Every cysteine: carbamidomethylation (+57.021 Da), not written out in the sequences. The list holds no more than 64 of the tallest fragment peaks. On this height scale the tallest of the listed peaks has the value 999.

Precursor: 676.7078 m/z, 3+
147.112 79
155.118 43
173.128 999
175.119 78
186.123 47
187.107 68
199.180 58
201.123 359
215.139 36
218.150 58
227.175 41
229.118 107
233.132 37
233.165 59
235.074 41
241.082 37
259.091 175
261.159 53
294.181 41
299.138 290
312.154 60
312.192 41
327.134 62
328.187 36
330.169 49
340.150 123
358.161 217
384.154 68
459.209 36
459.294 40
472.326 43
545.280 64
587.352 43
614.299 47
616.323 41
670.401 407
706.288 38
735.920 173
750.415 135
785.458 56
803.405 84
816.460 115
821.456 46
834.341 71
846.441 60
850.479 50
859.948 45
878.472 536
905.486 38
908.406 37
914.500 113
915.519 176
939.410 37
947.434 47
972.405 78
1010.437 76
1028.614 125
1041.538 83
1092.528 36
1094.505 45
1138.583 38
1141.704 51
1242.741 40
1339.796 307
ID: TVEEVMPTLLVNKDQLAK
Confidence: very strong, 99%
Mods: none; Molecular formula: C89H154N22O29S; Backbone bonds with an ion: 13 of 17; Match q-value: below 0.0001; Source protein: Prefoldin subunit 2 (100113907, A0A7M7GB15); Protein's organism: Nasonia vitripennis; Precursor neutral mass: 2027.102 Da
Labelled peaks: y1 147.11 | y2 218.15 | y4 459.29 | y7 816.46 | y8 915.52 | y9 1028.61 | y10 1141.70 | y11 1242.74 | y12 1339.80 | y12^2 670.40 | y13^2 735.92 | y14^2 785.46 | y16^2 914.50 | b2 201.12 | b3 330.17 | b4 459.21 | y16-H2O^2 905.49 | b3-H2O 312.15 | a2 173.13 | int(LL-CO) 199.18 | int(TL) 215.14 | int(LL) 227.18 | int(VE) 229.12 | int(EE-H2O) 241.08 | int(EE) 259.09 | int(PTL-H2O) 294.18 | int(PTL) 312.19 | int(VEE-H2O) 340.15 | int(VEE) 358.16

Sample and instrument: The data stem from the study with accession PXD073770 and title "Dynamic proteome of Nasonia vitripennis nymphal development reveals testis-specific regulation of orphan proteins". Origin (species): Nasonia vitripennis. Enzymatic digestion was performed using trypsin. Tandem mass spectra were obtained on Q Exactive HF.